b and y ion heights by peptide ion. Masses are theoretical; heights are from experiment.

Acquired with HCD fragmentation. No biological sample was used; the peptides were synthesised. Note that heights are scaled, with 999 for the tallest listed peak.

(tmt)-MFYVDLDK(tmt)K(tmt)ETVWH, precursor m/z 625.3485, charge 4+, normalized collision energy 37
156.077 999 y_1+
342.156 120 y_2+
361.211 70 b_1+
441.224 20 y_3+
462.615 30 y_7+++
508.279 110 b_2+
538.652 40 y_9+++
610.017 20 y_11+++
653.041 80 b_10+++
671.342 100 b_3+
686.723 230 b_11+++
693.419 20 y_7++
713.394 30 y_13+++
719.746 240 b_12+++
770.411 30 b_4+
781.772 110 b_13+++
864.988 10 y_10++
885.438 120 b_5+
1069.588 10 y_13++
1079.115 10 b_12++
1113.549 50 b_7+

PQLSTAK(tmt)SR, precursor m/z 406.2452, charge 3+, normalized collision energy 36
175.119 290 y_1+
226.119 310 b_2+
262.151 40 y_2+
345.727 60 y_4++
396.250 120 y_5++
439.766 470 y_6++
496.309 999 y_7++
560.338 619 y_8++
690.446 30 y_4+
791.494 50 y_5+
878.526 130 y_6+
991.610 30 y_7+

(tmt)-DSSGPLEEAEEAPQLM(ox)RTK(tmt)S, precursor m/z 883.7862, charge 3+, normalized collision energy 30
345.197 999 b_1+
360.732 143 y_4++
432.229 285 b_2+
463.308 285 y_2+
519.261 428 b_3+
564.355 143 y_3+
576.283 571 b_4+
603.347 428 y_8++
638.866 999 y_9++
703.387 428 y_10++
786.419 571 b_6+
803.427 285 y_12++
867.948 143 y_13++
915.462 571 b_7+
1044.505 428 b_8+
1115.542 143 b_9+
1153.081 143 y_19++
1205.687 285 y_8+
1244.584 285 b_10+
1373.627 428 b_11+
1444.664 285 b_12+

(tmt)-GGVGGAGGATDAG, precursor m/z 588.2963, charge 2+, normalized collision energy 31
147.076 446 y_2+
262.103 292 y_3+
363.151 138 y_4+
443.282 400 b_3+
500.303 169 b_4+
557.324 753 b_5+
628.362 861 b_6+
685.383 615 b_7+
742.405 999 b_8+
813.442 554 b_9+
914.489 108 b_10+

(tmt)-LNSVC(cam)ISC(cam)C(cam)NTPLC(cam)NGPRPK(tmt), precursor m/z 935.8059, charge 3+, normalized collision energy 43
315.218 30 y_3++
343.254 539 b_1+
363.745 40 y_4++
376.276 200 y_1+
392.256 40 y_5++
457.297 579 b_2+
473.328 999 y_2+
544.329 909 b_3+
629.430 30 y_3+
634.361 170 y_9++
643.398 779 b_4+
726.482 110 y_4+
783.504 170 y_5+
803.428 809 b_5+
897.547 90 y_6+
916.512 190 b_6+
1003.544 140 b_7+
1057.577 130 y_7+
1170.661 60 y_8+
1267.714 380 y_9+
1323.606 30 b_9+
1368.762 40 y_10+
1482.805 40 y_11+
1642.835 30 y_12+

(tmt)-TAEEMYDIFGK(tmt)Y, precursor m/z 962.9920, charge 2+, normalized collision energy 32
331.218 330 b_1+
402.255 240 b_2+
531.298 420 b_3+
539.339 180 y_2+
596.361 559 y_3+
660.340 549 b_4+
743.429 509 y_4+
791.381 360 b_5+
856.513 669 y_5+
872.455 669 b_11++
971.540 300 y_6+
1069.471 999 b_7+
1134.603 240 y_7+
1182.555 310 b_8+
1265.644 210 y_8+
1329.623 200 b_9+
1386.645 90 b_10+
1394.686 170 y_9+
1523.729 100 y_10+
1594.766 140 y_11+

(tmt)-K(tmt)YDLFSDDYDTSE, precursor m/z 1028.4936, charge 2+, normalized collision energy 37
148.060 159 y_1+
235.092 318 y_2+
336.140 23 y_3+
587.428 204 b_1+
606.855 136 b_6++
664.369 477 b_7++
721.882 999 b_8++
750.491 45 b_2+
803.414 68 b_9++
860.927 363 b_10++
865.518 386 b_3+
978.602 91 b_4+
1125.671 45 b_5+
1327.730 45 b_7+
1442.757 68 b_8+

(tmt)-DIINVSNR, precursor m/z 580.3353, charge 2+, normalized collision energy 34
175.119 709 y_1+
289.162 100 y_2+
345.197 809 b_1+
376.194 100 y_3+
458.281 529 b_2+
475.262 110 y_4+
589.305 270 y_5+
685.408 999 b_4+
702.389 370 y_6+
784.477 509 b_5+
815.473 729 y_7+
871.509 280 b_6+
985.552 230 b_7+

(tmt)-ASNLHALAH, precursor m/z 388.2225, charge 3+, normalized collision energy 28
156.077 999 y_1+
227.114 130 y_2+
274.651 110 y_5++
340.198 50 y_3+
376.716 140 b_5++
411.235 110 y_4+
412.235 170 b_6++
468.777 60 b_7++
502.282 210 b_3+
504.295 30 b_8++
548.294 70 y_5+
615.366 130 b_4+

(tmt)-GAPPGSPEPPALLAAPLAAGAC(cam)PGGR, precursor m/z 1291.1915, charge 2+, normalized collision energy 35
175.119 30 y_1+
232.140 10 y_2+
287.192 200 b_1+
358.229 769 b_2+
386.215 160 y_4+
455.282 190 b_3+
546.245 60 y_5+
552.334 10 b_4+
609.356 130 b_5+
617.282 30 y_6+
674.304 100 y_7+
696.388 460 b_6+
745.341 100 y_8+
816.378 80 y_9+
830.454 290 y_18++
922.483 509 b_8+
929.462 30 y_10+
943.501 60 y_20++
1015.528 10 y_22++
1019.536 30 b_9+
1026.515 539 y_11+
1064.054 30 y_23++
1097.552 230 y_12+
1112.581 969 y_24++
1168.589 260 y_13+
1187.626 40 b_11+
1281.673 200 y_14+
1300.710 60 b_12+
1394.757 110 y_15+
1413.794 50 b_13+
1465.794 50 y_16+
1484.831 70 b_14+
1555.868 90 b_15+
1562.847 160 y_17+
1659.900 999 y_18+
1788.943 40 y_19+
1837.042 10 b_18+
1885.995 420 y_20+
1973.027 40 y_21+

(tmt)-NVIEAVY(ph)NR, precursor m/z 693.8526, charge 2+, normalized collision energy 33
175.119 999 y_1+
289.162 150 y_2+
344.213 739 b_1+
443.282 939 b_2+
532.192 290 y_3+
556.366 739 b_3+
702.297 729 y_5+
756.445 539 b_5+
831.340 569 y_6+
855.514 589 b_6+
944.424 869 y_7+
1043.492 500 y_8+
1212.586 350 b_8+

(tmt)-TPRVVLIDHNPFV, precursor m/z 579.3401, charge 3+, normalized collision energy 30
265.155 91 y_2+
292.690 13 b_3++
362.207 363 y_3+
476.250 26 y_4+
504.842 39 b_7++
562.355 610 b_8++
630.885 571 b_9++
687.906 999 b_10++
1123.704 26 b_8+

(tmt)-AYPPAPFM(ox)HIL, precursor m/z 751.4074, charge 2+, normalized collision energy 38
245.186 20 y_2+
301.207 300 b_1+
382.245 130 y_3+
464.271 709 b_2+
529.280 10 y_4+
561.323 120 b_3+
629.318 40 b_9++
729.413 999 b_5+
773.401 20 y_6+
973.534 160 b_7+
1038.544 20 y_9+
1120.570 100 b_8+